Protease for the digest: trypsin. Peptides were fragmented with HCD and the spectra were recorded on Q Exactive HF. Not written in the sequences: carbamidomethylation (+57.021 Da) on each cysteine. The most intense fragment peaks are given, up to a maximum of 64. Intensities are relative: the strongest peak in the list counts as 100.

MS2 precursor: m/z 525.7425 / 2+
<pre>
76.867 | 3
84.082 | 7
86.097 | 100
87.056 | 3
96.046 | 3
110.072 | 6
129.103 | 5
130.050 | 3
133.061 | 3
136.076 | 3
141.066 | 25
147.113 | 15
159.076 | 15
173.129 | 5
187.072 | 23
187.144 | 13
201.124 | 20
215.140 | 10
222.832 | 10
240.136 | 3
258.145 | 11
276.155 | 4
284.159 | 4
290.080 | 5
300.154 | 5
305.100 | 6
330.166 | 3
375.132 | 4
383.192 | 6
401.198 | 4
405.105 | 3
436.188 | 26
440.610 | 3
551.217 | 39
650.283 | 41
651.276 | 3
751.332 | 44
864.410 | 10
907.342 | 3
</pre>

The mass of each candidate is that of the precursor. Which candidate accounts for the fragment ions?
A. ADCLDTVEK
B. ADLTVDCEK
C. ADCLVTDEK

Answer: B

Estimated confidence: 99%
What each peak is: 86.097 (L/I immonium) | 751.332 (y6) | 650.283 (y5) | 551.217 (y4) | 436.188 (y3) | 187.072 (b2) | 201.124 (internal-TV) | 159.076 (a2) | 147.113 (y1) | 187.144 (internal-LT-CO) | 258.145 (y2-H2O) | 215.140 (internal-LT) | 864.410 (y7) | 84.082 (K-NH3 immonium) | 383.192 (b4-H2O) | 129.103 (y1-H2O) | 300.154 (b3) | 173.129 (internal-TV-CO) | 290.080 (internal-CE) | 276.155 (y2) | 401.198 (b4) | 375.132 (internal-VDC) | 405.105 (internal-DCE) | 330.166 (internal-DLT)